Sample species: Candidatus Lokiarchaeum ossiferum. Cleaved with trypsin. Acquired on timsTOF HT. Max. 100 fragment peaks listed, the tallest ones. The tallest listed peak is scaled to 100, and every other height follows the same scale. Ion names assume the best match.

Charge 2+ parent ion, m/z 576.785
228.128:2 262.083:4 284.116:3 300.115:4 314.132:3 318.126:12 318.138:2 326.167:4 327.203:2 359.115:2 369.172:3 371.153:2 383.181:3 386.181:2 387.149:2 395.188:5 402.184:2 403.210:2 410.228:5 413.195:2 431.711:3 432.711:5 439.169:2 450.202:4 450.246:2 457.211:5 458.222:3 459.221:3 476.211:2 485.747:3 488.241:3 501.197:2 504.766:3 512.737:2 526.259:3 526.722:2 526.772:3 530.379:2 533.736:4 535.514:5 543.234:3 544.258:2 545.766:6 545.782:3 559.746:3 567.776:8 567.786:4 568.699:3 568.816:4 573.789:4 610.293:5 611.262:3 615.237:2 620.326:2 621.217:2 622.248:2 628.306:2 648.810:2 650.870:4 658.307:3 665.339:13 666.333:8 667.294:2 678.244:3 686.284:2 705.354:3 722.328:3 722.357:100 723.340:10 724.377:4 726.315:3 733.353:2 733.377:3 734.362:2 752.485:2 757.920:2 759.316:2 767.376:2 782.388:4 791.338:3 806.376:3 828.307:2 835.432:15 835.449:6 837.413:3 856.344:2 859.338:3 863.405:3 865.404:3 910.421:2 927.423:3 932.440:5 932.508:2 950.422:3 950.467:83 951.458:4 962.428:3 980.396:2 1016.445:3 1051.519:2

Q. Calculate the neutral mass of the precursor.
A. 1151.555 Da. Working: subtract the proton mass 1.00728 from the m/z, then multiply by 2.

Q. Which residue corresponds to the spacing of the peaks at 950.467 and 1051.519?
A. Spacing 101.052 -> threonine (T), residue mass 101.048.

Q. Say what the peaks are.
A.
- y3, 450.25
- y5, 665.34
- y6, 722.36
- y7, 835.45
- y8, 950.47
- y9, 1051.52
- y9++, 526.26
- b3, 318.13
- b5, 488.24
- b3-H2O, 300.12
- b4-H2O, 413.20
- prec-H2O++, 567.78

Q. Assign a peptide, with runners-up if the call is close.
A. TTDLGSQFQR (99%)

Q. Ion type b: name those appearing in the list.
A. b3 and b5.

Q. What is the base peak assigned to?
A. The peak at m/z 722.357 is y6: the last 6 residues (GSQFQR), charge 1+.